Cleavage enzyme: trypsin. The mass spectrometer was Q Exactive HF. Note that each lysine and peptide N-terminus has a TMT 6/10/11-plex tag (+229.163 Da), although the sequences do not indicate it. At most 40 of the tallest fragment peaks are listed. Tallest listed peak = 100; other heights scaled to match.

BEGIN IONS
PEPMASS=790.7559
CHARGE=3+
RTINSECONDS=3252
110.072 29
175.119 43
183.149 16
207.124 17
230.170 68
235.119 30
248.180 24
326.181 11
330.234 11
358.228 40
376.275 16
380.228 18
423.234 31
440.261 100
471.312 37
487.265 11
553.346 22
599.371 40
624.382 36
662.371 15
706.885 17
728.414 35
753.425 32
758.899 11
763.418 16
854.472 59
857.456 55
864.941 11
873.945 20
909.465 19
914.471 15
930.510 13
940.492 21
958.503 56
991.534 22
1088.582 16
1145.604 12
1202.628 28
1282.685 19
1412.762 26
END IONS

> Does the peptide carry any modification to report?
No, none to report.

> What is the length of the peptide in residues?
Residues: 20.

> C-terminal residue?
Arginine (R)

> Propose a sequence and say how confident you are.
QLQEETPLGGPHTEALPPAR
Estimated probability: 0.99

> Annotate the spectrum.
y1 at 175.119, y4 at 440.261, y5 at 553.346, y6 at 624.382, y7 at 753.425, y8 at 854.472, y9 at 991.534, y10 at 1088.582, y11 at 1145.604, y12 at 1202.628, y14 at 1412.762, y14++ at 706.885, b1 at 358.228, b2 at 471.312, b3 at 599.371, b4 at 728.414, b5 at 857.456, b6 at 958.503, b10 at 1282.685, b12++ at 758.899, b14++ at 873.945, b15++ at 909.465, y3-NH3 at 326.181, y4-NH3 at 423.234, y9-H2O++ at 487.265, b6-H2O at 940.492, b14-H2O++ at 864.941, a1 at 330.234, a6 at 930.510, int. PH-CO at 207.124, int. PH at 235.119, H immonium at 110.072, tag ion at 230.170